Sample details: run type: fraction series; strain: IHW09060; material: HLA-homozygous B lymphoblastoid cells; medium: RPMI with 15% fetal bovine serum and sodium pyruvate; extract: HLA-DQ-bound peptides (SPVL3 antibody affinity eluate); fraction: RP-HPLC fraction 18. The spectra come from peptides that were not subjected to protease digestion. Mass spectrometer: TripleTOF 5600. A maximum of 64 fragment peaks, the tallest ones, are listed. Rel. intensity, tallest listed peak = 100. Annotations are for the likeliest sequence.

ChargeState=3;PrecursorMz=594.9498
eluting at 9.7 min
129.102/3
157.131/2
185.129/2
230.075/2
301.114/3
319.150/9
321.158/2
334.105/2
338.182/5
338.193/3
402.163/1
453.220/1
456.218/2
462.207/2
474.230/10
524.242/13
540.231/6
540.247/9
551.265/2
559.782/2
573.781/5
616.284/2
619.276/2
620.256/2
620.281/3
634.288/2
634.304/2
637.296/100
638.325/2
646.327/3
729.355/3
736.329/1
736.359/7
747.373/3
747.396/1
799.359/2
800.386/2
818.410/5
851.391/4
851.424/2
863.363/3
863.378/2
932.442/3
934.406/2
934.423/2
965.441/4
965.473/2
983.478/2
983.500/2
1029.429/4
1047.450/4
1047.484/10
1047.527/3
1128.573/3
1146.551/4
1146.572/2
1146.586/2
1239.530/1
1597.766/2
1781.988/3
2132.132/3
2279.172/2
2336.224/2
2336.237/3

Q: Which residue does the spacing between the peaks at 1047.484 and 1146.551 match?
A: With a residue mass of 99.068, valine (V) matches the gap of 99.067.

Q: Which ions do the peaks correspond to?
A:
ion	m/z
y2	338.182
y3	453.220
y4	540.247
y5	637.296
y5^2	319.150
y6	736.359
y7	851.391
y8	965.441
b2	185.129
b6	646.327
b7	747.373
b8	818.410
b9	932.442
b10	1047.484
b10^2	524.242
b11	1146.551
b11^2	573.781
y2-17	321.158
y5-18	619.276
y5-17	620.256
b7-18	729.355
b8-18	800.386
b10-64	983.478
a2	157.131
int(ND)	230.075
int(AND)	301.114
int(M(ox)DA)	334.105
int(TAND)	402.163
int(PSDR)	456.218
int(AKM(ox)D)	462.207

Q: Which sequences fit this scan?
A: IAKM(ox)DATANDVPSDRY
ID confidence: near certain, 99%

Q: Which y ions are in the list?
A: y2, y3, y4, y5, y6, y7 and y8.

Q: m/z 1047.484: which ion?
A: The signal at m/z 1047.484 corresponds to b10, namely the first 10 residues (IAKMDATAND), charge 1+.

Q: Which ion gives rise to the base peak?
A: At m/z 637.296: y5, corresponding to the last 5 residues (PSDRY), charge 1+.